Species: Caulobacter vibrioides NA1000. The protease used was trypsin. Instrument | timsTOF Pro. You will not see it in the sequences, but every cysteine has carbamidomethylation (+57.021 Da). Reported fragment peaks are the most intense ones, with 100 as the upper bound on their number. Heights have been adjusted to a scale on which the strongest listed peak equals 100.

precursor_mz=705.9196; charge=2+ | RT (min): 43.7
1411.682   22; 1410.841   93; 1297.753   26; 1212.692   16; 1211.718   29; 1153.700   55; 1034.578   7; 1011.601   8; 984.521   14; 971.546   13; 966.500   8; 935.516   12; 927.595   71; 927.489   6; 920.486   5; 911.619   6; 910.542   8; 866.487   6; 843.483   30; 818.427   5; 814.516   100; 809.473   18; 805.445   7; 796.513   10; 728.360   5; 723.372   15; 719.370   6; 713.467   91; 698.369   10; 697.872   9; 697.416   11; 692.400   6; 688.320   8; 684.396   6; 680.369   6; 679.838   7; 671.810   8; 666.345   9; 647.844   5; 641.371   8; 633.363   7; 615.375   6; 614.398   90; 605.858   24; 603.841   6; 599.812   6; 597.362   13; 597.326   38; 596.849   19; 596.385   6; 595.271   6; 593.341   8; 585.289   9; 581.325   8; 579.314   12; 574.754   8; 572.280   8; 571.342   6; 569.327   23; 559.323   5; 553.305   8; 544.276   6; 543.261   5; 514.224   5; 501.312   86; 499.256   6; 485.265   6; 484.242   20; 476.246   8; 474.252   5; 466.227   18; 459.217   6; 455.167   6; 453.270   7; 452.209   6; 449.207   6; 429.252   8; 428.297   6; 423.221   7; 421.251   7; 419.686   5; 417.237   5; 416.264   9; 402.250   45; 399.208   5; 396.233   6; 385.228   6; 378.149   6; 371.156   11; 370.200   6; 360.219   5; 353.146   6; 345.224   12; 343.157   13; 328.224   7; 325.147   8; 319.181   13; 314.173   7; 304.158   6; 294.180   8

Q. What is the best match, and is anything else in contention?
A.
- LSGPELTVLVGGLR | 0.99

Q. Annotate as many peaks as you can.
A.
ion	m/z
y_3	345.22
int SGPE	371.16
y_4	402.25
b_5-H2O	466.23
b_5	484.24
y_5	501.31
a_6	569.33
b_6-H2O	579.31
y_12-H2O++	596.85
b_6	597.33
y_6-NH3	597.36
y_12++	605.86
y_6	614.40
b_7-H2O	680.37
precursor-NH3++	697.42
b_7	698.37
y_7	713.47
y_8-H2O	796.51
y_8	814.52
b_9	910.54
y_9	927.60
y_11	1153.70
y_13	1297.75
precursor	1410.84

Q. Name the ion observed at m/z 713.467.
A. That's y_7 at m/z 713.467, in other words the last 7 residues (VLVGGLR), charge 1+.